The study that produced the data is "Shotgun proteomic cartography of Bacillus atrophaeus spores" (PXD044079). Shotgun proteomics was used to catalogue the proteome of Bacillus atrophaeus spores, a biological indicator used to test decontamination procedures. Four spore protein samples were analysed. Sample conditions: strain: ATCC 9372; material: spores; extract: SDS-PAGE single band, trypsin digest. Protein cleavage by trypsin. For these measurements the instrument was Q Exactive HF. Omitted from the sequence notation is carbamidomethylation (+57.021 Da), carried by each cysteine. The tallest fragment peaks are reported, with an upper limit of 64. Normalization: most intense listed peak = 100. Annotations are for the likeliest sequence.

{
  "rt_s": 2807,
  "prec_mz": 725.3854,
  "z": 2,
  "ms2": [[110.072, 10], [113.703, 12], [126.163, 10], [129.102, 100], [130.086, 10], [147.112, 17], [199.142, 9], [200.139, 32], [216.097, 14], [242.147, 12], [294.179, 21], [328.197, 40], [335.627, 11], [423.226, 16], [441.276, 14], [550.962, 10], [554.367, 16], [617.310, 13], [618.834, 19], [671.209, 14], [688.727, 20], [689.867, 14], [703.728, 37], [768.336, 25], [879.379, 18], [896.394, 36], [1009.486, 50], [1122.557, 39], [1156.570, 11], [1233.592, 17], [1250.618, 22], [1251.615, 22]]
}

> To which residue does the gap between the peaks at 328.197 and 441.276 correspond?
Gap 113.079: leucine or isoleucine (L/I), residue mass 113.084.

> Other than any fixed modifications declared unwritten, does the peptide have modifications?
No, nothing to report.

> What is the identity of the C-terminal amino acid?
Lysine, i.e. K.

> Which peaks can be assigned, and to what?
y1-H2O+ = 129.102, y1-NH3+ = 130.086, y1+ = 147.112, b2+ = 200.139, internal QS = 216.097, internal QL = 242.147, y2+ = 294.179, b3+ = 328.197, y3+ = 423.226, b4+ = 441.276, b5+ = 554.367, y10-NH3++ = 617.310, y11++ = 689.867, y6+ = 768.336, y7-NH3+ = 879.379, y7+ = 896.394, y8+ = 1009.486, y9+ = 1122.557, b10+ = 1156.570, y10-NH3+ = 1233.592, y10+ = 1250.618, y10+ M+1 = 1251.615

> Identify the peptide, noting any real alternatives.
AKQLIQSEEEFK (near certain)

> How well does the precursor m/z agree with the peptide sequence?
That is an error of +3.5 ppm, since the calculated m/z is 725.3828.

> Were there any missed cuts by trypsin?
Yes; the enzyme missed 1, after K2.

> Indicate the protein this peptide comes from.
Bacillithiol system redox-active protein YtxJ (BATR1942_12690, A0ABN3ZGP4), residues 2 to 13.